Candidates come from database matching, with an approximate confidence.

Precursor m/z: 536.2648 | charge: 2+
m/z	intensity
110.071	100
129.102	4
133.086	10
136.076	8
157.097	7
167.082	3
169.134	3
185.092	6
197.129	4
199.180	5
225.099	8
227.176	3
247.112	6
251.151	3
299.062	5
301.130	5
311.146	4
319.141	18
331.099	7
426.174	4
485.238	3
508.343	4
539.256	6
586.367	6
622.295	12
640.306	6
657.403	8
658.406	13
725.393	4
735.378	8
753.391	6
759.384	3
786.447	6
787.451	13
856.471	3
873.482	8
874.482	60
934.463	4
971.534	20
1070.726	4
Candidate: HSSNLTLHY
Certainty: confident
Molecular formula: C47H70N14O15; Precursor mass error: +0.5 ppm; Intensity explained: 47%; Backbone bonds with an ion: 6 of 8; Taxon: Homo sapiens; Precursor neutral mass: 1070.515 Da
Fragment annotation: {"110.071": "immonium H", "136.076": "immonium Y", "225.099": "b2", "251.151": "LH internal", "301.130": "y2-H2O", "319.141": "y2", "426.174": "b4", "539.256": "b5", "622.295": "b6-H2O", "640.306": "b6", "725.393": "a7", "735.378": "b7-H2O", "753.391": "b7", "934.463": "y8"}

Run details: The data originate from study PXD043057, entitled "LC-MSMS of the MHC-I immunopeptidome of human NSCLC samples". Species of origin: Homo sapiens. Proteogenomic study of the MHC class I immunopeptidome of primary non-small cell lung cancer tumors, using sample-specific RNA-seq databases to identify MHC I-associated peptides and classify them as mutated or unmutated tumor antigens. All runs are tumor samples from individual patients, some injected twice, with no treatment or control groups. Experimental condition: material: lung tumor tissue; clinical group: non-small cell lung carcinoma; extract: MHC class I immunoprecipitation (W6/32), eluted peptides. Sample preparation did not include digestion with a protease. Mass spectrometer: orbitrap.